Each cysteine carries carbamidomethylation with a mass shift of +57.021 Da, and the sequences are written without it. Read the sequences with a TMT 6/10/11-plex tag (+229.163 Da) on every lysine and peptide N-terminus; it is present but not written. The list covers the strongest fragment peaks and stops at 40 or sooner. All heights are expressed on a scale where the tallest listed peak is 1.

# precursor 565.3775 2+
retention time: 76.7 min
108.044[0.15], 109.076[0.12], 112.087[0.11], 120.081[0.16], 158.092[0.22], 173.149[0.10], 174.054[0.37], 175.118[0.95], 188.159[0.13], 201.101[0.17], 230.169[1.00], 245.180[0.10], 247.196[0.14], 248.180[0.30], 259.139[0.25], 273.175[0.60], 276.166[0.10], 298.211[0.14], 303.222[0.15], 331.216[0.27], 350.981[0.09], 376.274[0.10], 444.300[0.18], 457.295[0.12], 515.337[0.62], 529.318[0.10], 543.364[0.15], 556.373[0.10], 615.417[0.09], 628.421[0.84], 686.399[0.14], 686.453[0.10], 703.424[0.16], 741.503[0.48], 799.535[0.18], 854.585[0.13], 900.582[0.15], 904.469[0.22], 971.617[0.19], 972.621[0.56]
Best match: TLALLLTR
Conf.: 99%
Explained intensity: 58%
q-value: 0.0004
Protein's organism: Mus musculus
Precursor neutral mass: 1128.740 Da
Order not shown by the fragments: none
Matched peaks:
108.044[0.15] "unknown", 109.076[0.12] "unknown", 112.087[0.11] "imm. R-NH3", 120.081[0.16] "unknown", 158.092[0.22] "y1-NH3", 173.149[0.10] "unknown", 174.054[0.37] "unknown", 175.118[0.95] "y1", 188.159[0.13] "unknown", 201.101[0.17] "unknown", 230.169[1.00] "tag ion", 245.180[0.10] "unknown", 247.196[0.14] "unknown", 248.180[0.30] "unknown", 259.139[0.25] "y2-NH3", 273.175[0.60] "unknown", 276.166[0.10] "y2", 298.211[0.14] "int LAL", 303.222[0.15] "a1", 331.216[0.27] "b1", 350.981[0.09] "unknown", 376.274[0.10] "unknown", 444.300[0.18] "b2", 457.295[0.12] "unknown", 515.337[0.62] "b3", 529.318[0.10] "unknown", 543.364[0.15] "unknown", 556.373[0.10] "prec-H2O++", 615.417[0.09] "y5", 628.421[0.84] "b4", 686.399[0.14] "unknown", 686.453[0.10] "y6", 703.424[0.16] "unknown", 741.503[0.48] "b5", 799.535[0.18] "y7", 854.585[0.13] "b6", 900.582[0.15] "unknown", 904.469[0.22] "unknown", 971.617[0.19] "unknown", 972.621[0.56] "unknown"

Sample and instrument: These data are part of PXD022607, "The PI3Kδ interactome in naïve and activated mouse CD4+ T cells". The sample was taken from Mus musculus. Sample conditions: material: CD4+ T cell blasts; extract: streptavidin affinity purification; mixed: p110δ-AviTag vs control pull-down, unstimulated vs TCR-stimulated. The proteins had been digested by trypsin. Fragmentation: HCD; instrument: Q Exactive Plus.